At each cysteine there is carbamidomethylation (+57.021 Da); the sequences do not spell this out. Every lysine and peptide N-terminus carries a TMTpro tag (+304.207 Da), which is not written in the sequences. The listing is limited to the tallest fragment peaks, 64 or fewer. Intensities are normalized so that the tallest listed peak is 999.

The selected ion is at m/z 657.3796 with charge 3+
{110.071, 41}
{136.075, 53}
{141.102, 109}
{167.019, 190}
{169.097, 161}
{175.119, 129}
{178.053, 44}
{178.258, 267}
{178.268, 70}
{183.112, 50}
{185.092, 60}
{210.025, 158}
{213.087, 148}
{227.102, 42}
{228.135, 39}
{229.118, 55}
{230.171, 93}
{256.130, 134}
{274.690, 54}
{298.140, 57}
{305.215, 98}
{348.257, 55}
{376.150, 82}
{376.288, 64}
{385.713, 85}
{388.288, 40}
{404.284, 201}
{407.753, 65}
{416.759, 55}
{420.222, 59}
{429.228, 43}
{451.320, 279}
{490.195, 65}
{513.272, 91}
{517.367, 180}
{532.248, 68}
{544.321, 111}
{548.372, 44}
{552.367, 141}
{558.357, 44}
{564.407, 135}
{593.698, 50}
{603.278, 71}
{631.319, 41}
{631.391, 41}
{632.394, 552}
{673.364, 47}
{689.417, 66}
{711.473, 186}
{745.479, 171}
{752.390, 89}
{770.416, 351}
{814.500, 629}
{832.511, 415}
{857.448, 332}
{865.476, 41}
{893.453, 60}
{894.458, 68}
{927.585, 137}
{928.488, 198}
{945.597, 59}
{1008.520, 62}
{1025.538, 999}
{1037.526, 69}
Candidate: VLDISIPASPEQIQR
Confidence in the match: 99%
Molecular formula: C81[13C]7H149N21[15N]2O27 | Theoretical neutral mass: 1969.1169 Da | Error: +0.0 ppm | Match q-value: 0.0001 | From protein: Laminin subunit beta-2 (Lamb2, Q61292) | Location: 1541-1555 | Organism: Mus musculus | Stretches of unproven order: Q12-Q14
Fragment annotation:
{110.071, 41} = ?
{136.075, 53} = ?
{141.102, 109} = internal PA-CO
{167.019, 190} = ?
{169.097, 161} = internal PA
{175.119, 129} = y1
{178.053, 44} = ?
{178.258, 267} = ?
{178.268, 70} = ?
{183.112, 50} = ?
{185.092, 60} = internal SP
{210.025, 158} = ?
{213.087, 148} = ?
{227.102, 42} = internal PE
{228.135, 39} = ?
{229.118, 55} = internal LD
{230.171, 93} = ?
{256.130, 134} = internal PAS
{274.690, 54} = ?
{298.140, 57} = ?
{305.215, 98} = cleaved tag
{348.257, 55} = ?
{376.150, 82} = ?
{376.288, 64} = a1
{385.713, 85} = y6^2+
{388.288, 40} = ?
{404.284, 201} = b1
{407.753, 65} = ?
{416.759, 55} = ?
{420.222, 59} = y7-H2O^2+
{429.228, 43} = y7^2+
{451.320, 279} = ?
{490.195, 65} = ?
{513.272, 91} = y9^2+
{517.367, 180} = b2
{532.248, 68} = ?
{544.321, 111} = y4
{548.372, 44} = ?
{552.367, 141} = ?
{558.357, 44} = ?
{564.407, 135} = ?
{593.698, 50} = ?
{603.278, 71} = ?
{631.319, 41} = ?
{631.391, 41} = ?
{632.394, 552} = b3
{673.364, 47} = y5
{689.417, 66} = ?
{711.473, 186} = ?
{745.479, 171} = b4
{752.390, 89} = ?
{770.416, 351} = y6
{814.500, 629} = b5-H2O
{832.511, 415} = b5
{857.448, 332} = y7
{865.476, 41} = ?
{893.453, 60} = ?
{894.458, 68} = ?
{927.585, 137} = b6-H2O
{928.488, 198} = y8
{945.597, 59} = b6
{1008.520, 62} = y9-NH3
{1025.538, 999} = y9
{1037.526, 69} = ?

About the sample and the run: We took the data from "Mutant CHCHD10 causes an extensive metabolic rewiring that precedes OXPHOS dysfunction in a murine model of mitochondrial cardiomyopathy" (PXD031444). The sample was obtained from Mus musculus. The protein sample was treated with trypsin for digestion. Fragmentation was carried out by HCD, with Orbitrap Fusion Lumos as the instrument.